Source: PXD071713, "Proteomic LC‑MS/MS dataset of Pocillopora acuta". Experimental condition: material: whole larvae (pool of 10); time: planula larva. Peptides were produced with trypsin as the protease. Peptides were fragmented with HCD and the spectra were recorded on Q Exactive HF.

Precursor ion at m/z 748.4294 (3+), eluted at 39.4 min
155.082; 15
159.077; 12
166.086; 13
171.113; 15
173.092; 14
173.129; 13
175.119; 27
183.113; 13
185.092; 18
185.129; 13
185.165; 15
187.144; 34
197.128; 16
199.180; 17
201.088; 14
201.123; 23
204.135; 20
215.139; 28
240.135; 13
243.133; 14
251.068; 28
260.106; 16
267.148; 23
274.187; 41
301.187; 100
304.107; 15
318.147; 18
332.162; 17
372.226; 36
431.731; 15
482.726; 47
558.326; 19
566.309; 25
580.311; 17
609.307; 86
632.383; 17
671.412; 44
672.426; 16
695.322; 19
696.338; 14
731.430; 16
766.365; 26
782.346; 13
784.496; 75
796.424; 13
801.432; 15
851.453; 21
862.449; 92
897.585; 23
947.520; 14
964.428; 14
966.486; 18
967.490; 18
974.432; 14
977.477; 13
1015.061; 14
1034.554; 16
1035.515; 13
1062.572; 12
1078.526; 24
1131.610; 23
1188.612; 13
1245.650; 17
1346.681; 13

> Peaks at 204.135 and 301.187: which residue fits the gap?
The gap equals 97.052 and corresponds to proline (P), which has a residue mass of 97.053.

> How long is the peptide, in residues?
It contains 23 residues.

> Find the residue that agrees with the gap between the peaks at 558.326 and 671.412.
The gap comes to 113.086. The residue that fits is leucine or isoleucine (L/I), residue mass 113.084.

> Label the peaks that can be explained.
204.135  y2
301.187  y3
372.226  y4
558.326  b6
566.309  y11 2+
632.383  y6
671.412  b7
784.496  b8
897.585  b9
947.520  y9
1034.554  y10
1131.610  y11
1245.650  y13

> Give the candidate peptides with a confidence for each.
  SGSKVVILITGGPSSEVFLAPGK 99%

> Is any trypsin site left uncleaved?
1, located after K4.